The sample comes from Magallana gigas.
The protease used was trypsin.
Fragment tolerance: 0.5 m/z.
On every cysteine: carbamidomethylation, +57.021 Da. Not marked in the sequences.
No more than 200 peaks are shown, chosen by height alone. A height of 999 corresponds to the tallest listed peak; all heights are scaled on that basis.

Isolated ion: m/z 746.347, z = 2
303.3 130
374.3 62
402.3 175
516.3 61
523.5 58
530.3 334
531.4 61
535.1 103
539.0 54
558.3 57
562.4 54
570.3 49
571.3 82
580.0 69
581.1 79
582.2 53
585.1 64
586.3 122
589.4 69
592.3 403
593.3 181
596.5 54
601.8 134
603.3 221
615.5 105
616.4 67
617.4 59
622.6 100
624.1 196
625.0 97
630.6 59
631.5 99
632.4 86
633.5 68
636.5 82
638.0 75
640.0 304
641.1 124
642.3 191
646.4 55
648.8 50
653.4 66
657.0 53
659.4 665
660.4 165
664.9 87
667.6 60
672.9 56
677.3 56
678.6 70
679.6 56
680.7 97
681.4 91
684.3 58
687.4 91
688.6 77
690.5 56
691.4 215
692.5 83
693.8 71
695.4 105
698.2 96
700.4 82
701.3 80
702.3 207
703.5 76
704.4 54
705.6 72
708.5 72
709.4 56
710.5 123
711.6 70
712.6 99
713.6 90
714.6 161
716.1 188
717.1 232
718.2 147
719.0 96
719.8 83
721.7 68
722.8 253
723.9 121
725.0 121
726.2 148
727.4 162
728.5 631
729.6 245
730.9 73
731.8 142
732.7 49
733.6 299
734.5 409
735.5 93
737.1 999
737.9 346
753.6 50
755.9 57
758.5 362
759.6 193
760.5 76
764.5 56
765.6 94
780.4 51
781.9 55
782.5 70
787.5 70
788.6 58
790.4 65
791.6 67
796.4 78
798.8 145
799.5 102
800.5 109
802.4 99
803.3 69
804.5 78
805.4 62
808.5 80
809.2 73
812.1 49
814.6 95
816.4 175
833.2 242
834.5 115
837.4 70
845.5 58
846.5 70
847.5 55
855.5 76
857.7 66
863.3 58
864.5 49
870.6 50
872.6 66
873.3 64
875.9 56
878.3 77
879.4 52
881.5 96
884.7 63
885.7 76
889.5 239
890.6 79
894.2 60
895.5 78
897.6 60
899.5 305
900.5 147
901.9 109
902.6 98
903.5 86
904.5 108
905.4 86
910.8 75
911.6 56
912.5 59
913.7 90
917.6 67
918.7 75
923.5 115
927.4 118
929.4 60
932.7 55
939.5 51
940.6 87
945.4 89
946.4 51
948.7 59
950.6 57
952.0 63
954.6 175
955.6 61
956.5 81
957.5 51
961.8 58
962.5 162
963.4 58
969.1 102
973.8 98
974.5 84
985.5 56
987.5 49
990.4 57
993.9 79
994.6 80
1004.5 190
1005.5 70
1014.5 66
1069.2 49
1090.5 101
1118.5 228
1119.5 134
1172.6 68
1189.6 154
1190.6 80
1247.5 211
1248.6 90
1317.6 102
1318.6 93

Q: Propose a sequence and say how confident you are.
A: MIENDMVEQVQR
Reliability: secure, 99%

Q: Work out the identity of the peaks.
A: [(303.3, "y2"), (374.3, "b3"), (402.3, "y3"), (530.3, "y4"), (531.4, "y4 isotope"), (586.3, "b5-17"), (603.3, "b5"), (642.3, "y5-17"), (659.4, "y5"), (660.4, "y5 isotope"), (737.1, "precursor-18^2"), (758.5, "y6"), (759.6, "y6 isotope"), (816.4, "b7-17"), (889.5, "y7"), (890.6, "y7 isotope"), (945.4, "b8-17"), (946.4, "b8-17 isotope"), (962.5, "b8"), (963.4, "b8 isotope"), (987.5, "y8-17"), (1004.5, "y8"), (1005.5, "y8 isotope"), (1090.5, "b9"), (1118.5, "y9"), (1119.5, "y9 isotope"), (1189.6, "b10"), (1190.6, "b10 isotope"), (1247.5, "y10"), (1248.6, "y10 isotope"), (1317.6, "b11"), (1318.6, "b11 isotope")]

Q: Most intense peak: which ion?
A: For m/z 737.1, the assignment is precursor-18^2: the whole peptide after loss of water.

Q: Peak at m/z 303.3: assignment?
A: m/z 303.3 is y2: the last 2 residues (QR), charge 1+.